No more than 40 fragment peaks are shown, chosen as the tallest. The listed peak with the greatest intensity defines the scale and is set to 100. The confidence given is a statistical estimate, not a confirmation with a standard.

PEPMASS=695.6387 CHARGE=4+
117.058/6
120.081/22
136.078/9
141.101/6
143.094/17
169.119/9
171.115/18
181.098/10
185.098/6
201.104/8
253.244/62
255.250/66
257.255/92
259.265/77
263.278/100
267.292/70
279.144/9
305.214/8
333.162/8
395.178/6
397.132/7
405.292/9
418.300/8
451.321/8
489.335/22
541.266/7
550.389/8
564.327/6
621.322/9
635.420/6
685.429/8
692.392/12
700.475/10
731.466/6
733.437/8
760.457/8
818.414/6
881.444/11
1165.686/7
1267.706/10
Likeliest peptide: [TMTpro]-TGTQFLIYTSSMEVVGPNVK[TMTpro]
ID confidence: tentative, 60%
Also possible: something unlisted [tentative, 40%]
Fragment annotation:
451.32  y1
550.39  y2
564.33  b3
692.39  b4
120.08  F immonium
136.08  Y immonium
305.21  intact tag

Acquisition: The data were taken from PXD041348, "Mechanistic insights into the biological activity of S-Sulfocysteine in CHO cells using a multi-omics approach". organism=Cricetulus griseus. Conditions of this sample: run type: fraction series; strain: CHO-K1 GS; material: cells; extract: tryptic peptides, high pH reversed-phase fraction; fraction: fraction 3. The digestion used trypsin. These spectra were measured on timsTOF Pro.